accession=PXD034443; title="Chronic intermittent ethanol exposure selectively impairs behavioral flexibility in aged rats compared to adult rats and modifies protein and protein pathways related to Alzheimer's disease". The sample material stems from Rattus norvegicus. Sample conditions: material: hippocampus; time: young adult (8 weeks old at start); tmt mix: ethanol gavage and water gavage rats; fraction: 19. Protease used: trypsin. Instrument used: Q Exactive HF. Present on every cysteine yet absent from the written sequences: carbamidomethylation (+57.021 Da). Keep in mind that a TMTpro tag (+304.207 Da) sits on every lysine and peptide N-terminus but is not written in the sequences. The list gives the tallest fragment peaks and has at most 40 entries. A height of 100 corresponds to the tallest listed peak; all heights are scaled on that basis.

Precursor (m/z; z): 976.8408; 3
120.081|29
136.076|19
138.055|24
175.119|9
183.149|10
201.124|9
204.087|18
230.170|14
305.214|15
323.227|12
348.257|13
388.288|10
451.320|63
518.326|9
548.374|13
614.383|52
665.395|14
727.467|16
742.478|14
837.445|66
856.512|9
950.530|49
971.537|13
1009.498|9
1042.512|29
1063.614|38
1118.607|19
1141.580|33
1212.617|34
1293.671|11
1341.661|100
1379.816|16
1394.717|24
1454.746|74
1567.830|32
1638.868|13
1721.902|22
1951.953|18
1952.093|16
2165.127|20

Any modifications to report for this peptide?
Modified: yes (oxidation on M5).

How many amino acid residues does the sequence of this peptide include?
The peptide is 20 residues long.

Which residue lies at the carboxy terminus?
Lysine (K).

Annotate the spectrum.
451.320 y(1)
614.383 y(2)
727.467 y(3)
856.512 y(4)
971.537 y(5)
1118.607 y(6)
837.445 b(5)
950.530 b(6)
1063.614 b(7)
1293.671 b(9)
1394.717 b(10)
548.374 a(3)
120.081 imm F
136.076 imm Y
305.214 whole tag

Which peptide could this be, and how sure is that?
TVANM(+15.99)LIDDTSSEIFDELYK
Match confidence: 0.99
Alternatives: nothing close

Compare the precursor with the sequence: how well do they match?
Calculation gives m/z 976.8396, hence an error of +1.2 ppm.

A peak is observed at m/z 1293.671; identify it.
m/z 1293.671 is b(9): the first 9 residues (TVANMLIDD), charge 1+.